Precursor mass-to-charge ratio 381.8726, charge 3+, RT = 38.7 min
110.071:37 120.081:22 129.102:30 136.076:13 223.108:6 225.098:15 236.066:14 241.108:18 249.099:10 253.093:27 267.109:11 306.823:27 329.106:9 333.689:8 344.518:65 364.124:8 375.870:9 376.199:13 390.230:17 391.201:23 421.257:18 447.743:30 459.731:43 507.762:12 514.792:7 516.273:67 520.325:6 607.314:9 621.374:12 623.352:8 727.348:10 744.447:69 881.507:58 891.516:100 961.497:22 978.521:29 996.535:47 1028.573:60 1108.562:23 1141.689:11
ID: DHNRTVVRF
Confidence: 0.99
PTMs: none | Molecular formula: C49H78N18O14 | Monoisotopic mass: 1142.5945 Da | Precursor error: +1.3 ppm | Backbone bonds with an ion: 6 of 8 | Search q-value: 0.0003 | Taxon: Homo sapiens | Neutral mass: 1142.596 Da | Stretches of unproven order: N3-R4, V7-R8
Peak labels:
* 421.26 = y3
* 520.33 = y4
* 621.37 = y5
* 891.52 = y7
* 1028.57 = y8
* 514.79 = y8++
* 253.09 = b2
* 978.52 = b8
* 961.50 = b8-NH3
* 225.10 = a2
* 375.87 = parent-H2O+++
* 376.20 = parent-NH3+++
* 110.07 = imm H
* 120.08 = imm F

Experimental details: The sample was sourced from Homo sapiens. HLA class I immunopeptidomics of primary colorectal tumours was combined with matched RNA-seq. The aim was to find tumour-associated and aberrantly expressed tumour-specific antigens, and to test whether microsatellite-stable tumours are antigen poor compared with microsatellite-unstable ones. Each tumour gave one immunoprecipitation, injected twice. Recorded for this sample: material: primary tumor tissue (colon); clinical group: colorectal adenocarcinoma; extract: HLA class I peptides (W6/32 immunoprecipitation). Peptides analyzed as is, no protease digest. MS used: Orbitrap Ascend.